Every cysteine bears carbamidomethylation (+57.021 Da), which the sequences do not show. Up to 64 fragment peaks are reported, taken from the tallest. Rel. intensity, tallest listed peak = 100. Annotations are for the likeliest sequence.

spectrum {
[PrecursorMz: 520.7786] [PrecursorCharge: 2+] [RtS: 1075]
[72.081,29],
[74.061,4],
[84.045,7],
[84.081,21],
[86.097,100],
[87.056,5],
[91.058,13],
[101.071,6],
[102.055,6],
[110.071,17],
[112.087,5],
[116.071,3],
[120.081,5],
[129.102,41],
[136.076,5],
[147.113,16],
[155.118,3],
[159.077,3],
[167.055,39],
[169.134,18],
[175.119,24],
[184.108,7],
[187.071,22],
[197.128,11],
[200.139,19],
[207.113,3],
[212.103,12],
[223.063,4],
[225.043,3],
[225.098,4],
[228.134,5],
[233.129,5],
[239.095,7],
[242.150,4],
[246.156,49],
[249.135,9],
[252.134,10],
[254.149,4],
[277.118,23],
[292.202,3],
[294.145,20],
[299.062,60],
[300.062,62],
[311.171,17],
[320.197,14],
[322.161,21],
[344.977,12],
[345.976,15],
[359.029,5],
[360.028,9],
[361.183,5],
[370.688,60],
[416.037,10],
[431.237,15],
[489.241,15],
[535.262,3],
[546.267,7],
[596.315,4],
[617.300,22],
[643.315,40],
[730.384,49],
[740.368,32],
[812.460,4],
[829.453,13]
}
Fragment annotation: 175.12 [y1 +R] | 246.16 [y2 +A] | 361.18 [y3 +D] | 489.24 [y4 +Q] | 617.30 [y5 +Q] | 730.38 [y6 +L] | 829.45 [y7 +V] | 212.10 [b2 +NP] | 311.17 [b3 +V] | 294.15 [b3-NH3] | 87.06 [a1] | 184.11 [a2] | 72.08 [imm. V] | 84.05 [imm. Q-NH3] | 86.10 [imm. L/I] | 101.07 [imm. Q] | 112.09 [imm. R-NH3]
First choice: NPVLQQDAR
Probability correct: 0.99
Modifications: none; Matched intensity: 35%; Bond coverage: 7 of 8; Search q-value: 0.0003; Measured neutral mass: 1039.543 Da; Stretches of unproven order: N1-P2

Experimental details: Organism(s): Canis lupus familiaris. The protease here was trypsin. Instrument used: Q Exactive Plus.